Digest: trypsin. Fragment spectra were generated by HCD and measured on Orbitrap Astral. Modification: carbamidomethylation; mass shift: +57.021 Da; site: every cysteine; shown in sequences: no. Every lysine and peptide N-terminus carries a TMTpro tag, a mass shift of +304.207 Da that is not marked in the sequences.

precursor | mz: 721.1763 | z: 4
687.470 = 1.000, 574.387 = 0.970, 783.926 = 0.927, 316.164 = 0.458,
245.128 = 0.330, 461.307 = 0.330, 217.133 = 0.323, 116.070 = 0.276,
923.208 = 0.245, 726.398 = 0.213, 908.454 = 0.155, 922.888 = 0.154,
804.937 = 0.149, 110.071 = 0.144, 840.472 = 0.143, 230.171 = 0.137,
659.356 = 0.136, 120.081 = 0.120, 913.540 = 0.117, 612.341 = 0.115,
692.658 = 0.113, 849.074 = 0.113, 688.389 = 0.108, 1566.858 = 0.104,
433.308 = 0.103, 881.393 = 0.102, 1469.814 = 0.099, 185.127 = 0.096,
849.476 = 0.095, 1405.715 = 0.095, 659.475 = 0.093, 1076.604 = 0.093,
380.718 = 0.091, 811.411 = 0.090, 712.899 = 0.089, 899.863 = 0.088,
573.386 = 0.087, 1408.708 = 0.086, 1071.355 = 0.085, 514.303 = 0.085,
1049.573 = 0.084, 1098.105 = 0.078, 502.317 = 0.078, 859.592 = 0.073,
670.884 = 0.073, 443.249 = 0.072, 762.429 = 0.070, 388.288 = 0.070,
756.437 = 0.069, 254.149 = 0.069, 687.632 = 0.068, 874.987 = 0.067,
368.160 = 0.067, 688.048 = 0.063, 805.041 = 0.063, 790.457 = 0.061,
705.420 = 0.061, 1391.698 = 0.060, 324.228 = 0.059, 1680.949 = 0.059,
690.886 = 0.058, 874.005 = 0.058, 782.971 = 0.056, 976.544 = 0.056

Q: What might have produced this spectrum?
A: GVLIPFALSLPEKPPRGEQGAP
Posterior probability: 99%

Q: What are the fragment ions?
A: 116.070 (y1 +P) | 811.411 (y8) | 908.454 (y9 +P) | 670.884 (y10++ +K) | 1469.814 (y11 +E) | 1566.858 (y12 +P) | 783.926 (y12++) | 840.472 (y13++ +L) | 1049.573 (y17++) | 1098.105 (y18++ +P) | 461.307 (b2 +GV) | 574.387 (b3 +L) | 687.470 (b4 +I) | 922.888 (b21+++) | 726.398 (y11-H2O++) | 874.987 (y14-H2O++) | 433.308 (a2) | 659.475 (a4) | 185.127 (int(AL)) | 217.133 (int(PF-CO)) | 245.128 (int(PF)) | 316.164 (int(PFA)) | 324.228 (int(LIP)) | 120.081 (imm. F)